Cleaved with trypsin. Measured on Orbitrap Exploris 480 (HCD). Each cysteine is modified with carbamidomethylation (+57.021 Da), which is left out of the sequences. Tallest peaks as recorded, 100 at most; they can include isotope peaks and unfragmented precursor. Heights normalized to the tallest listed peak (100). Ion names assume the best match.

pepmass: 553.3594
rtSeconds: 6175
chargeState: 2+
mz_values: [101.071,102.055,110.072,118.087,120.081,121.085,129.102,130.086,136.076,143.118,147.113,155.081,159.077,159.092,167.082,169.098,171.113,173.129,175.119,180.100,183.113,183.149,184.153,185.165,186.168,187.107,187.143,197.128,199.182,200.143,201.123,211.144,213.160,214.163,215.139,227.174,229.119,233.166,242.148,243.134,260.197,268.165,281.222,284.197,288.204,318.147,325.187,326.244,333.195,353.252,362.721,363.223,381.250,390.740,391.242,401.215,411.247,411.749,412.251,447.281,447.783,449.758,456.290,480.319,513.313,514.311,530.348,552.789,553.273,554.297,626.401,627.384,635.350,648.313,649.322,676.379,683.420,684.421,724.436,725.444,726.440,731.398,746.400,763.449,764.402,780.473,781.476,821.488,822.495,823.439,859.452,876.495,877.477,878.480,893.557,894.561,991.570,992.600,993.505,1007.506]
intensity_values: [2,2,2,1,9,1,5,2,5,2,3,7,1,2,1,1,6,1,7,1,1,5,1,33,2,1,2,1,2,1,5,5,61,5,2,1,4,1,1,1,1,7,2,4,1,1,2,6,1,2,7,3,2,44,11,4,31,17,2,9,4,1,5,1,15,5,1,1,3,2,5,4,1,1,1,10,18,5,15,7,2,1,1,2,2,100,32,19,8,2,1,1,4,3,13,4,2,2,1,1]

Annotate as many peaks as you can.
175.119 [y1] | 288.204 [y2] | 456.290 [y4] | 513.313 [y5] | 626.401 [y6] | 683.420 [y7] | 780.473 [y8] | 390.740 [y8 2+] | 893.557 [y9] | 447.281 [y9 2+] | 213.160 [b2] | 326.244 [b3] | 480.319 [b5] | 763.449 [y8-NH3] | 185.165 [a2] | 155.081 [PG internal] | 169.098 [PA internal] | 183.149 [LP-CO internal] | 211.144 [LP internal] | 268.165 [LPG internal] | 325.187 [PGLG internal] | 184.153 [LP-CO internal isotope] | 186.168 [a2 isotope] | 214.163 [b2 isotope] | 391.242 [y8 2+ isotope] | 447.783 [y9 2+ isotope] | 684.421 [y7 isotope] | 781.476 [y8 isotope] | 894.561 [y9 isotope]

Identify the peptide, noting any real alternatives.
LVLPGLGPAIR, near certain, 99%
Probably co-isolated: IGLPPILPER (2+), giving 171.113 [b2] | 284.197 [b3] | 381.250 [b4] | 401.215 [y3] | 627.384 [y5] | 724.436 [y6] | 821.488 [y7]